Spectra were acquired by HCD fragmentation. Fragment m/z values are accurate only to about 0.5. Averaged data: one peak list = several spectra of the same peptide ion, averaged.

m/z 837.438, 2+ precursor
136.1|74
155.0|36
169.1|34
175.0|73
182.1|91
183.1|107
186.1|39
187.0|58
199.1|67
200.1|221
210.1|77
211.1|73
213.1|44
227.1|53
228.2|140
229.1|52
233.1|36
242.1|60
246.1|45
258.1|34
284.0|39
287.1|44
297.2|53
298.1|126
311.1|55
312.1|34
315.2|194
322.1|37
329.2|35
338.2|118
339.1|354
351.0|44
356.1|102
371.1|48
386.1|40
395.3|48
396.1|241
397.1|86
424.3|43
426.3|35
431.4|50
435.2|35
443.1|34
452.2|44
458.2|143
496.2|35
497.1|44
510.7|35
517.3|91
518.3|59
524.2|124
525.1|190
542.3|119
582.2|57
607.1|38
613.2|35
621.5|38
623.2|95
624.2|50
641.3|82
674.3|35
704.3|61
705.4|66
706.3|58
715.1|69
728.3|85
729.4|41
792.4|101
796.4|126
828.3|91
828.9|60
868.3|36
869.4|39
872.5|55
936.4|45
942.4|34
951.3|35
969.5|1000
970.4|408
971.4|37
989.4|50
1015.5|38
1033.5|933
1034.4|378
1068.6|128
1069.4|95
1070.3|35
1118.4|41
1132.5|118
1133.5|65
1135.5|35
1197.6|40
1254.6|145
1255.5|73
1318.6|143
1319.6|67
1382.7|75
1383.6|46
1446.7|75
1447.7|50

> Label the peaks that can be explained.
175.0 = y1, 322.1 = y2, 435.2 = y3, 582.2 = y4, 792.4 = y6, 936.4 = y8, 1033.5 = y9, 517.3 = y9++, 1132.5 = y10, 1318.6 = y12, 1446.7 = y13, 228.2 = b2, 356.1 = b3, 542.3 = b5, 641.3 = b6, 1015.5 = y9-H2O, 210.1 = b2-H2O, 338.2 = b3-H2O, 339.1 = b3-NH3, 395.3 = b4-H2O, 396.1 = b4-NH3, 524.2 = b5-H2O, 525.1 = b5-NH3, 623.2 = b6-H2O, 200.1 = a2, 613.2 = a6, 828.3 = prec-H2O++, 397.1 = b4-NH3 isotope, 1034.4 = y9 isotope, 1133.5 = y10 isotope, 1319.6 = y12 isotope, 1447.7 = y13 isotope

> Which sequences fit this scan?
QVQGEVPGSPIFIM(+15.99)R
Confidence: firm